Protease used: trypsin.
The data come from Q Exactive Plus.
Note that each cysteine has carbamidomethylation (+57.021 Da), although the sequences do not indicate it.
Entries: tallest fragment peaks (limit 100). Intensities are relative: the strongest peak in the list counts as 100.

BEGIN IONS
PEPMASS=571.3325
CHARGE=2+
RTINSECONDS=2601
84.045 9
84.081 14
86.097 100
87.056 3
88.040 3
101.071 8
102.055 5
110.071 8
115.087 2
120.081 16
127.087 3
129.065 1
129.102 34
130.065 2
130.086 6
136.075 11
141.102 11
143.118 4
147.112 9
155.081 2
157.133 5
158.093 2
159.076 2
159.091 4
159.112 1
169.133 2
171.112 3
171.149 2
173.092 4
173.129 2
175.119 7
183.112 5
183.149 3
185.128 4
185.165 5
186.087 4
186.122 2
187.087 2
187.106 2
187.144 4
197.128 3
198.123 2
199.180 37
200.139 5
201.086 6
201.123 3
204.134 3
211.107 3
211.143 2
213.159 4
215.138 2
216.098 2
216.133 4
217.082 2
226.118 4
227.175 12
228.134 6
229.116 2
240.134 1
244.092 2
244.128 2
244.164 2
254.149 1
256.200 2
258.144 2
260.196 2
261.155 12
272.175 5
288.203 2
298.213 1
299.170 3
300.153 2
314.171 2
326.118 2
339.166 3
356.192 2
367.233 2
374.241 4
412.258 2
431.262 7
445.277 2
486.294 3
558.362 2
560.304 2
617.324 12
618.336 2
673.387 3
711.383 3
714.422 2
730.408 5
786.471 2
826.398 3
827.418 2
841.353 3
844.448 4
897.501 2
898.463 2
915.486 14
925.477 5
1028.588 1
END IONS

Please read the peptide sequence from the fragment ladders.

Charge 2+ and m/z 571.3325 put the neutral mass of the precursor at 1140.650 Da.

Starting from water plus a proton (19.018), the y series reads from the C-terminus:
y1 147.112: +128.094 = K
y2 204.134: +57.022 = G
y3 261.155: +57.021 = G
y4 374.241: +113.086 = L/I
y5 431.262: +57.021 = G
y6 560.304: +129.042 = E
y7 617.324: +57.020 = G
y8 730.408: +113.084 = L/I
y9 844.448: +114.040 = N
y10 915.486: +71.038 = A
Spacing between the final y ion and MH+: 226.17 = tentatively L/I + L/I

b series, read from the N-terminus, beginning at a proton (1.007):
b2 227.175: +226.168 = tentatively L/I + L/I
b3 298.213: +71.038 = A
b4 412.258: +114.045 = N

Combined: [226.168 Da]ANLGEGLGGK. These steps give only the mass of each gap. L = Leu or Ile.

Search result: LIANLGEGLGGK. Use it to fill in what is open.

226.168 Da is LI, whose residues add up to 226.168.
The peptide's calculated mass is 1140.650 Da.

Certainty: secure
Peak annotations:
ion	m/z
L/I immonium	86.097
a2	199.180
y1-18	129.102
K-17 immonium	84.081
y10	915.486
y3	261.155
y7	617.324
b2	227.175
E-18 immonium	84.045
y1	147.112
y5	431.262
internal-NL	228.134
y1-17	130.086
internal-NL-28	200.139
internal-IA-28	157.133
E immonium	102.055
y8	730.408
internal-LG-28	143.118
internal-AN	186.087
y4	374.241
y9	844.448
internal-IA	185.128
internal-IAN	299.170
N immonium	87.056
y2	204.134
internal-LG	171.112
internal-LGE	300.153
y6	560.304
internal-ANLG	356.192
internal-GEG	244.092
y2-17	187.106
y9-17	827.418
y3-17	244.128
y10-17	898.463
internal-AN-28	158.093
b4	412.258
y2-18	186.122
b3	298.213